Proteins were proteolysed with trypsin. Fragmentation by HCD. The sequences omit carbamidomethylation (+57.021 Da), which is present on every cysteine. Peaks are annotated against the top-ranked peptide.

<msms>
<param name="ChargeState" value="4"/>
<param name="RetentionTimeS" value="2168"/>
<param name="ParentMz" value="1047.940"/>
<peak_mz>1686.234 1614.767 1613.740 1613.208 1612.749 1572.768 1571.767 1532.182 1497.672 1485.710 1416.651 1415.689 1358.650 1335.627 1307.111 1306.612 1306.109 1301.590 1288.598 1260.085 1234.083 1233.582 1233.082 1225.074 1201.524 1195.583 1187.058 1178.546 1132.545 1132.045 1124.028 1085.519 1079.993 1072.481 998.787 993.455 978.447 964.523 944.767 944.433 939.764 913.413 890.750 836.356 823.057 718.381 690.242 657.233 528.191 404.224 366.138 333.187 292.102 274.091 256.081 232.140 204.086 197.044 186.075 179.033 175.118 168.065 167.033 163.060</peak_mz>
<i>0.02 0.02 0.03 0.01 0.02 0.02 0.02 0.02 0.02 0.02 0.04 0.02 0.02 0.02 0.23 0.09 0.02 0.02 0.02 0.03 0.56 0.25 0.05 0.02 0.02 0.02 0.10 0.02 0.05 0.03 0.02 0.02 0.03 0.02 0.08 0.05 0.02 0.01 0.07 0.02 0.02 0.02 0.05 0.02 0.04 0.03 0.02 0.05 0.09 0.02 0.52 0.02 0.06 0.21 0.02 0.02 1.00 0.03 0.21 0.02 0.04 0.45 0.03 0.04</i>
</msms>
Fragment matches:
  175.12 y1
  232.14 y2
  333.19 y3
  404.22 y4
  718.38 y7
  964.52 y9
  1195.58 y11
  1358.65 y12
  978.45 y18++
  1612.75 y15-H2O
  1613.74 y15-NH3
  168.07 HexNAc-2H2O
  186.08 HexNAc-H2O
  204.09 HexNAc
  274.09 NeuAc-H2O
  292.10 NeuAc
  366.14 HexHexNAc
  528.19 Hex2HexNAc
  657.23 HexHexNAcNeuAc
  913.41 Y3+++
  1085.52 Y0++
  1187.06 Y1++
  1260.09 Y1+Fuc++
  1288.60 Y2++
Top hit: ITPNNN[+2018.7084]GTYACFVSNLATGR [90%]
Modifications: an N-glycan of composition HexNAc3Hex6Fuc1NeuAc1 on N6
Molecular formula: C169H270N32O88S
Calculated mass: 4187.7357 Da
Share of listed intensity explained: 58%
Bond coverage: 9 of 19
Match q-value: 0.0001
Observed mass: 4187.731 Da
Order not fixed by the main ion series: I1-T2, P3-T8, A10-C11, F12-V13, S14-L16